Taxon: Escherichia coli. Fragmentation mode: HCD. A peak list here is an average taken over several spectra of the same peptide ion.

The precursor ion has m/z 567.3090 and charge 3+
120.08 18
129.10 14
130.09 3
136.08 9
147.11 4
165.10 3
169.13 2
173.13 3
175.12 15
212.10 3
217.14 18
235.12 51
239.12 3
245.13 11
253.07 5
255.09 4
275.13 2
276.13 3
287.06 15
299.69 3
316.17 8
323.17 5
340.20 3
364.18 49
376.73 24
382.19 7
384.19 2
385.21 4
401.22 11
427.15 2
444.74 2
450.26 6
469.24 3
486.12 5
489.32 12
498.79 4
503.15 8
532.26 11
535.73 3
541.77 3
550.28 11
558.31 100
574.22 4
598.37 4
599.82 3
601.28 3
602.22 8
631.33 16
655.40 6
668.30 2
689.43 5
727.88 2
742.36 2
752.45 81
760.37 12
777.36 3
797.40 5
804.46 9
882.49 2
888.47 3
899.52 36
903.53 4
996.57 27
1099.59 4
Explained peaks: 175.12 is y1, 489.32 is y4, 689.43 is y6, 804.46 is y7, 903.53 is y8, 276.13 is b2, 601.28 is b5, 797.40 is b7, 120.08 is imm. F
Best hit: FQTHSPVVDSISVKR
Estimated probability: 90%
Other candidates: none
Molecular formula: C75H122N22O23 | Calculated mass: 1698.9053 Da | Bonds covered: 7 of 14 | Source protein: Large ribosomal subunit protein bL19 (rplS, P0A7K6) | Protein positions: 74-88